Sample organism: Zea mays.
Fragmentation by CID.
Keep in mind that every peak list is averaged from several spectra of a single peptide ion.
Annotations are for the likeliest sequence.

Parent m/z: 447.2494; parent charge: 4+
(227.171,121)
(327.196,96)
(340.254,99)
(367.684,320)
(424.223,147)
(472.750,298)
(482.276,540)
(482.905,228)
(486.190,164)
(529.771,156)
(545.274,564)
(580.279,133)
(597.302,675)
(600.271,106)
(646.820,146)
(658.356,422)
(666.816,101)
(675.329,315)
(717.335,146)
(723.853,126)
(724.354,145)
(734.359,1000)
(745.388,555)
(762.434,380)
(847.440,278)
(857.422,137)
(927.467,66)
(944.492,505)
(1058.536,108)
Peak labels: y4 (482.276), y5 +D (597.302), y6 +H (734.359), y6++ (367.684), y7 +L (847.440), y7++ (424.223), y8 +P (944.492), y8++ (472.750), y9 +N (1058.536), y9++ (529.771), y11++ +SF (646.820), y12++ +G (675.329), y13++ +P (723.853), y13+++ (482.905), b2 +II (227.171), b3 +L (340.254), y5-NH3 (580.279), y6-NH3 (717.335), y8-NH3 (927.467), y12-NH3++ (666.816), int(PGSFNP) (600.271), y13++ 13C (724.354)
Putative peptide: IILPGSFNPLHDGHLR
P(correct): 99%
Modified residues: none; Formula: C82H128N24O21; Matched intensity: 71%; Bonds covered: 10 of 15